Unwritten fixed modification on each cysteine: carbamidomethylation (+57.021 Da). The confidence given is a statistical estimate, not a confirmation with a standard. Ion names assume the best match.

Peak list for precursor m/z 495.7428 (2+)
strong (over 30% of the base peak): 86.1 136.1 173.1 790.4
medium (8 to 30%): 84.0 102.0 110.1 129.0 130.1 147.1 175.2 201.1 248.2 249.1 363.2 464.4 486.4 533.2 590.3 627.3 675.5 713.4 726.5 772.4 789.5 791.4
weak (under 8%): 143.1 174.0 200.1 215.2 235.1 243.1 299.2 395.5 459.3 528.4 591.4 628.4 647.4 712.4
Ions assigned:
86.1,imm L/I
129.0,y1-H2O
136.1,imm Y
147.1,y1
173.1,a2
201.1,b2
248.2,y2
363.2,y3
464.4,y4
627.3,y5
628.4,b5
772.4,y6-H2O
790.4,y6
791.4,y6 M+1
Proposed sequence: SLYYTDTK, probability 0.99
Precursor mass error: +0.5 ppm | Explained intensity: 61% | Bonds covered: 6 of 7 | Protein's organism: Homo sapiens

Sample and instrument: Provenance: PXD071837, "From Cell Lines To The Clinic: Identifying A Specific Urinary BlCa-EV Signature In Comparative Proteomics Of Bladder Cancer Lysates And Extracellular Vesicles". The sample is from Homo sapiens. Peptides were generated by digestion with trypsin. Acquisition: HCD on Orbitrap Eclipse. Fragment masses are of low resolution, good to about 0.5 m/z.